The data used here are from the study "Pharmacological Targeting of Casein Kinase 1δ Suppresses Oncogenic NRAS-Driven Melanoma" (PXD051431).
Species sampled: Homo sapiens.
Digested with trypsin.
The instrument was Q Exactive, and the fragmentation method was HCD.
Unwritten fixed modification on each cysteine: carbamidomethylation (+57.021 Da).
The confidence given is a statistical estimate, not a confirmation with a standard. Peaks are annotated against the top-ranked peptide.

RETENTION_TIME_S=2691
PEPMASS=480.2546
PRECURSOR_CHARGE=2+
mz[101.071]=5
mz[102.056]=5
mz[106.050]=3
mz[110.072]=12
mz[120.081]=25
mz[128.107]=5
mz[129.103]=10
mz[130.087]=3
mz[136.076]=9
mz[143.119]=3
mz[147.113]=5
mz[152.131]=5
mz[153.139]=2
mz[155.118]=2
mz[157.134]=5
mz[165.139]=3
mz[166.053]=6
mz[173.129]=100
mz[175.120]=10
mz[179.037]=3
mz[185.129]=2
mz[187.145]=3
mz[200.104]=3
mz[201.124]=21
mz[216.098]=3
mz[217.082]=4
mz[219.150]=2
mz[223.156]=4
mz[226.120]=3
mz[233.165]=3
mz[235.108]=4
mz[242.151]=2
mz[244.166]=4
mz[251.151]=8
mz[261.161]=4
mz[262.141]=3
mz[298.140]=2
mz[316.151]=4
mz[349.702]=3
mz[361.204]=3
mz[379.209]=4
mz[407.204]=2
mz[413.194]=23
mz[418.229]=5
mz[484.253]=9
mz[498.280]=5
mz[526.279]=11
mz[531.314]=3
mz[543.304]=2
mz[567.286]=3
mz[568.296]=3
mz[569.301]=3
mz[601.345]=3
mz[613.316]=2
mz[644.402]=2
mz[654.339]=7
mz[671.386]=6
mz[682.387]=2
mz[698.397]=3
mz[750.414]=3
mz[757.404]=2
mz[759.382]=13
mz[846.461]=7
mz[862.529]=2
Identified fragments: 106.050 (y1), 484.253 (y4), 759.382 (y6), 201.124 (b2), 613.316 (b5), 216.098 (y2-H2O), 217.082 (y2-NH3), 173.129 (a2), 223.156 (internal-HI-CO), 233.165 (internal-IF-CO), 242.151 (internal-IQ), 251.151 (internal-HI), 261.161 (internal-IF), 379.209 (internal-QHI), 413.194 (internal-FQH), 526.279 (internal-IFQH), 101.071 (Imm-Q), 110.072 (Imm-H), 120.081 (Imm-F)
Ranked matches:
1. SIFQHIQS | fairly confident, 90%
Modifications: none
Elemental formula: C43H66N12O13
Monoisotopic mass: 958.4872 Da
Matched intensity: 59%
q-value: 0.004
Protein: Thyroid hormone receptor-associated protein 3 (THRAP3, Q9Y2W1)
Neutral mass: 958.495 Da